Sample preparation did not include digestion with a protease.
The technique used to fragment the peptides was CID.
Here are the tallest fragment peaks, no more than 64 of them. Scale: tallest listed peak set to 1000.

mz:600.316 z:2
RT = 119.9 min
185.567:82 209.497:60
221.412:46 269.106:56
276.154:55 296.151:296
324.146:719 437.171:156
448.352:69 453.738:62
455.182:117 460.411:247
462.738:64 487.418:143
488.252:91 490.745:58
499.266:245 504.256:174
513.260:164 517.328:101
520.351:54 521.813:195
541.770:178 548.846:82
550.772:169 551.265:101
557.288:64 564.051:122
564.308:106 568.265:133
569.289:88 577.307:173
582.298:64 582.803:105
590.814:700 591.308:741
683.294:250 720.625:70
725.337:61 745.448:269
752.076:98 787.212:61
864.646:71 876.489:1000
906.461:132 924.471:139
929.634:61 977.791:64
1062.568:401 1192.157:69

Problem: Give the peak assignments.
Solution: y3 at 276.15, a2 at 296.15, b2 at 324.15, b3-H2O at 437.17, b7-H2O^2 at 453.74, b3 at 455.18, b7^2 at 462.74, int(MLDK) at 488.25, b8-H2O^2 at 504.26, b8^2 at 513.26, y5 at 517.33, b9^2 at 541.77, b4 at 568.27, prec-H2O^2 at 591.31, b5 at 683.29, y7 at 745.45, y8 at 876.49, b7-H2O at 906.46, b7 at 924.47, y9 at 1062.57

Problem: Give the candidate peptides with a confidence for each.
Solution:
1. HWMLDKLTGV - confident

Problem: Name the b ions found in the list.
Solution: b2, b3, b4, b5, b7, b8 and b9.